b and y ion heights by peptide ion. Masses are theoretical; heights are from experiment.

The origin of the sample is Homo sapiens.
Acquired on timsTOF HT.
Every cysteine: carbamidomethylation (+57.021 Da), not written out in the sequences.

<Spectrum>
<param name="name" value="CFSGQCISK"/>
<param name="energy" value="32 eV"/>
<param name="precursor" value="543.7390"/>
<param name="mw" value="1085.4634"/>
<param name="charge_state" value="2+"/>
<masses>234.145 507.260 395.138 926.440 635.318 347.229 692.340 308.106 580.218 740.249 779.372</masses>
<heights>1000 689 640 444 249 236 213 209 191 187 160</heights>
<assignment>"y2" "y4" "b3" "y8" "y5" "y3" "y6" "b2" "b5" "b6" "y7"</assignment>
</Spectrum>

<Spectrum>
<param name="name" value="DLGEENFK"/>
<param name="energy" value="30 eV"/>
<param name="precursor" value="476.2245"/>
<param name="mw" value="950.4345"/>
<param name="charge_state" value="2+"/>
<masses>408.224 723.331 666.309 537.267 294.181</masses>
<heights>1000 968 841 698 635</heights>
<assignment>"y3" "y6" "y5" "y4" "y2"</assignment>
</Spectrum>

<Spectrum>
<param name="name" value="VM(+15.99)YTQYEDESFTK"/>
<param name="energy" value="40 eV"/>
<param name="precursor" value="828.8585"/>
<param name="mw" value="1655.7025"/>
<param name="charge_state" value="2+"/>
<masses>855.373 410.174 1410.606 1146.495 639.281 247.111 1247.543 1018.436</masses>
<heights>1000 833 756 731 692 667 641 410</heights>
<assignment>"y7" "b3" "y11" "y9" "b5" "b2" "y10" "y8"</assignment>
</Spectrum>

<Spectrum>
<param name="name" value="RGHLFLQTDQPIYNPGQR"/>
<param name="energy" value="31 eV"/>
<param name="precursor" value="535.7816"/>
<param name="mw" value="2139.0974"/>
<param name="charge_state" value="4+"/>
<masses>734.358 534.783 426.746 724.425 571.295 598.812 953.532 944.495 360.199 477.269 464.273 306.174 457.252 847.442 351.189 611.341 362.716 303.178 852.484 1196.617 1072.553 1068.558</masses>
<heights>1000 931 778 509 484 447 389 371 353 313 309 298 294 247 236 236 225 182 167 146 98 95</heights>
<assignment>"y6" "b9++" "b7++" "b6" "y5" "b10++" "b8" "y8" "y3" "b8++" "b4" "b5++" "y4" "y7" "b3" "b5" "b6++" "y2" "b7" "b10" "y9" "b9"</assignment>
</Spectrum>

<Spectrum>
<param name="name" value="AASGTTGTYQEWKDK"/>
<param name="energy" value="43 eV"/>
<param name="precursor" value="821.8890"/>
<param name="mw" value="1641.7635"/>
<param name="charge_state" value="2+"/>
<masses>390.235 576.314 996.479 262.140 1097.526 1154.548 647.299 1500.697 1255.595</masses>
<heights>1000 681 549 385 385 374 352 352 286</heights>
<assignment>"y3" "y4" "y7" "y2" "y8" "y9" "b8" "y13" "y10"</assignment>
</Spectrum>